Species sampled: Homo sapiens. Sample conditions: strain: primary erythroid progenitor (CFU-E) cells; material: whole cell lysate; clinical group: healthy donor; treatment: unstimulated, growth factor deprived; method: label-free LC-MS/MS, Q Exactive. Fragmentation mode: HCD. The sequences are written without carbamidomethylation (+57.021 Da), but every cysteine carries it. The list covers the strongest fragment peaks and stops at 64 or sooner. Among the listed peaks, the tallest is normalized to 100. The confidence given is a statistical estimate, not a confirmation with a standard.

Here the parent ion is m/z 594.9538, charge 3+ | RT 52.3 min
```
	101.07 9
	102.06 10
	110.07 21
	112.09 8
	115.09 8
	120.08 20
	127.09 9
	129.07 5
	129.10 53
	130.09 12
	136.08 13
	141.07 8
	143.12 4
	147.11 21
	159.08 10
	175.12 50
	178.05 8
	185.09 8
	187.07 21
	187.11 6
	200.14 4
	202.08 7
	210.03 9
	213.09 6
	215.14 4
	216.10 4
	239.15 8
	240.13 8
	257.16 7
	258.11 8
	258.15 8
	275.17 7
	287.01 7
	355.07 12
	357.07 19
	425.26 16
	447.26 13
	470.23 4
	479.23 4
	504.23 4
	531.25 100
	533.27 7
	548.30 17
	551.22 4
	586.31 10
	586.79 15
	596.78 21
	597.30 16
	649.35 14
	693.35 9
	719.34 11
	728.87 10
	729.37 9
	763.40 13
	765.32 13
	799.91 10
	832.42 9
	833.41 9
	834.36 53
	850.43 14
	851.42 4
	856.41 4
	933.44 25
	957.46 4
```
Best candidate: KGPSYGEDVSNTTTAQK (confidence 0.99)
Mods: none
Bonds covered: 10 of 16
Source protein: Protein PML (PML, P29590)
Location: 460-476
Marked peaks:
| m/z | ion |
|---|---|
| 834.36 | b8 |
| 129.10 | y1-H2O |
| 933.44 | b9 |
| 147.11 | y1 |
| 548.30 | y5 |
| 649.35 | y6 |
| 850.43 | y8 |
| 447.26 | y4 |
| 136.08 | imm(Y) |
| 763.40 | y7 |
| 130.09 | y1-NH3 |
| 719.34 | b7 |
| 102.06 | imm(E) |
| 833.41 | y8-NH3 |
| 101.07 | imm(Q) |
| 832.42 | y8-H2O |
| 258.15 | y2-NH3 |
| 275.17 | y2 |
| 257.16 | y2-H2O |
| 533.27 | b5 |